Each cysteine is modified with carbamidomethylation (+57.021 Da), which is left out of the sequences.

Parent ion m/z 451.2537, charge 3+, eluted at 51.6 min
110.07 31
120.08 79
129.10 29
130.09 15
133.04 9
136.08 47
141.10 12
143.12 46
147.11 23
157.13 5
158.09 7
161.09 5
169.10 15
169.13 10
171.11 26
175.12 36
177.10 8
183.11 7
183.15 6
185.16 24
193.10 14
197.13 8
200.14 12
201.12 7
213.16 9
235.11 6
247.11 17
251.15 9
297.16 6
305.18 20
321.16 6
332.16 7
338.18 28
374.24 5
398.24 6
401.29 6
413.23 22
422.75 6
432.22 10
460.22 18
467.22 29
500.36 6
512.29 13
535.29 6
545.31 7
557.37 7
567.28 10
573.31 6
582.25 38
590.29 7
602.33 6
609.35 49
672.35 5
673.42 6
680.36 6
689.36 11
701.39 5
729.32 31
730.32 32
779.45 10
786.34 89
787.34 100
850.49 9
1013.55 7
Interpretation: AVPAYAGIPVTHR 99%
PTMs: none | Chemical formula: C62H98N18O16 | Calculated mass: 1350.7408 Da | Explained intensity: 33% | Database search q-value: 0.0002 | Protein's organism: Dehalobacter restrictus | Peptide ends: one end was not made by the enzyme | Order not fixed by the main ion series: A1-V2, P3-A4, G7-I8, T11-H12
Fragment assignments:
* 175.12 = y(1)
* 413.23 = y(3)
* 512.29 = y(4)
* 609.35 = y(5)
* 305.18 = y(5) 2+
* 779.45 = y(7)
* 850.49 = y(8)
* 1013.55 = y(9)
* 171.11 = b(2)
* 158.09 = y(1)-NH3
* 143.12 = a(2)
* 332.16 = PAY internal
* 338.18 = VTH internal
* 460.22 = PAYAG internal
* 110.07 = immonium H
* 136.08 = immonium Y

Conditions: Enzyme: trypsin. Which instrument and fragmentation? Orbitrap Exploris 480 and HCD.